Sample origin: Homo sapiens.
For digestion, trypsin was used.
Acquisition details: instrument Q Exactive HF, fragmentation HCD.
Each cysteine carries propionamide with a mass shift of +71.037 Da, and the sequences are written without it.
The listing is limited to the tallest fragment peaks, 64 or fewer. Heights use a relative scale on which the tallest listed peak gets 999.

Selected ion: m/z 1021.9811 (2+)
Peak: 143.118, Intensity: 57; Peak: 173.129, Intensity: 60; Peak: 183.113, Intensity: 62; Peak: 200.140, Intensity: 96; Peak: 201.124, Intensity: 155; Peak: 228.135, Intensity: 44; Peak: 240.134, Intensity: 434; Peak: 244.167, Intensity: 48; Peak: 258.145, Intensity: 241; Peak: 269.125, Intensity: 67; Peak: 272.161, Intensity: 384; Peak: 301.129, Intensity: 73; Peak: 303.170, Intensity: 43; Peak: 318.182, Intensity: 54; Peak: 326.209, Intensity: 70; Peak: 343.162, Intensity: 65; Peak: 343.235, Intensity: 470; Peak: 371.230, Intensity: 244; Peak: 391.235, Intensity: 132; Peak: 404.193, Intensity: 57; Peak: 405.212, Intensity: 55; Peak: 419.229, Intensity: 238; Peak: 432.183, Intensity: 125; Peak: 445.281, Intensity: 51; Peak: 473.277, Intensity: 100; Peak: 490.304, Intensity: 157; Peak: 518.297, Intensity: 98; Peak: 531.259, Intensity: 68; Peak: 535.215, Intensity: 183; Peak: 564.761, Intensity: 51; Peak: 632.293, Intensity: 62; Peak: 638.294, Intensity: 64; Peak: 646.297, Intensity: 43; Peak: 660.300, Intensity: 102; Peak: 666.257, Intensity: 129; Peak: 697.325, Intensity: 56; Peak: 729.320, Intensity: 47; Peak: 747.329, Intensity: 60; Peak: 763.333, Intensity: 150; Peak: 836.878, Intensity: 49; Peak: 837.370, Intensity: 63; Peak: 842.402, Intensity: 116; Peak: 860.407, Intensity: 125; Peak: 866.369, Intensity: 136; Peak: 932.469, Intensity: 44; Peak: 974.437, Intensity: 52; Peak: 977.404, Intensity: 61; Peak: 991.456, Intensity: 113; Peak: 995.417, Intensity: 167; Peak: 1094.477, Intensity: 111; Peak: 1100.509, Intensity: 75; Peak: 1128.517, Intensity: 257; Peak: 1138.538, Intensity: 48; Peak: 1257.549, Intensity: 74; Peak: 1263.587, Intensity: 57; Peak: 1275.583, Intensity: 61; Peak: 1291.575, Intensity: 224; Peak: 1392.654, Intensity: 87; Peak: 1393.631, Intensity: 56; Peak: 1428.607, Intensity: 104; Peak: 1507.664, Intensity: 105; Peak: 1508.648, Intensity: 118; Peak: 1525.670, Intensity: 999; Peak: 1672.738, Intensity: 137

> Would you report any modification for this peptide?
No modifications to list.

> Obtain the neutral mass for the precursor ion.
2041.948 Da, the result of (m/z minus 1.00728) times 2.

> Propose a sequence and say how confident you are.
1) VTGLFPGNYVESIMHYTD (prob. 0.99)

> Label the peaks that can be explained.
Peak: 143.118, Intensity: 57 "?"; Peak: 173.129, Intensity: 60 "a2"; Peak: 183.113, Intensity: 62 "b2-H2O"; Peak: 200.140, Intensity: 96 "?"; Peak: 201.124, Intensity: 155 "b2"; Peak: 228.135, Intensity: 44 "?"; Peak: 240.134, Intensity: 434 "b3-H2O"; Peak: 244.167, Intensity: 48 "?"; Peak: 258.145, Intensity: 241 "b3"; Peak: 269.125, Intensity: 67 "int. PGN"; Peak: 272.161, Intensity: 384 "int. TGL"; Peak: 301.129, Intensity: 73 "int. HY"; Peak: 303.170, Intensity: 43 "?"; Peak: 318.182, Intensity: 54 "int. GLF"; Peak: 326.209, Intensity: 70 "?"; Peak: 343.162, Intensity: 65 "?"; Peak: 343.235, Intensity: 470 "a4"; Peak: 371.230, Intensity: 244 "b4"; Peak: 391.235, Intensity: 132 "?"; Peak: 404.193, Intensity: 57 "?"; Peak: 405.212, Intensity: 55 "?"; Peak: 419.229, Intensity: 238 "int. TGLF"; Peak: 432.183, Intensity: 125 "?"; Peak: 445.281, Intensity: 51 "?"; Peak: 473.277, Intensity: 100 "?"; Peak: 490.304, Intensity: 157 "a5"; Peak: 518.297, Intensity: 98 "b5"; Peak: 531.259, Intensity: 68 "int. PGNYV"; Peak: 535.215, Intensity: 183 "y4"; Peak: 564.761, Intensity: 51 "?"; Peak: 632.293, Intensity: 62 "?"; Peak: 638.294, Intensity: 64 "?"; Peak: 646.297, Intensity: 43 "?"; Peak: 660.300, Intensity: 102 "int. PGNYVE"; Peak: 666.257, Intensity: 129 "y5"; Peak: 697.325, Intensity: 56 "?"; Peak: 729.320, Intensity: 47 "?"; Peak: 747.329, Intensity: 60 "?"; Peak: 763.333, Intensity: 150 "y13(2+)"; Peak: 836.878, Intensity: 49 "y14(2+)"; Peak: 837.370, Intensity: 63 "?"; Peak: 842.402, Intensity: 116 "?"; Peak: 860.407, Intensity: 125 "?"; Peak: 866.369, Intensity: 136 "y7"; Peak: 932.469, Intensity: 44 "?"; Peak: 974.437, Intensity: 52 "?"; Peak: 977.404, Intensity: 61 "y8-H2O"; Peak: 991.456, Intensity: 113 "?"; Peak: 995.417, Intensity: 167 "y8"; Peak: 1094.477, Intensity: 111 "y9"; Peak: 1100.509, Intensity: 75 "?"; Peak: 1128.517, Intensity: 257 "?"; Peak: 1138.538, Intensity: 48 "?"; Peak: 1257.549, Intensity: 74 "y10"; Peak: 1263.587, Intensity: 57 "?"; Peak: 1275.583, Intensity: 61 "?"; Peak: 1291.575, Intensity: 224 "?"; Peak: 1392.654, Intensity: 87 "?"; Peak: 1393.631, Intensity: 56 "?"; Peak: 1428.607, Intensity: 104 "y12"; Peak: 1507.664, Intensity: 105 "y13-H2O"; Peak: 1508.648, Intensity: 118 "y13-NH3"; Peak: 1525.670, Intensity: 999 "y13"; Peak: 1672.738, Intensity: 137 "y14"

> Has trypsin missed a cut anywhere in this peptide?
No missed cleavages.

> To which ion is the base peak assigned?
What appears at m/z 1525.670 is y13, namely the last 13 residues (PGNYVESIMHYTD), charge 1+.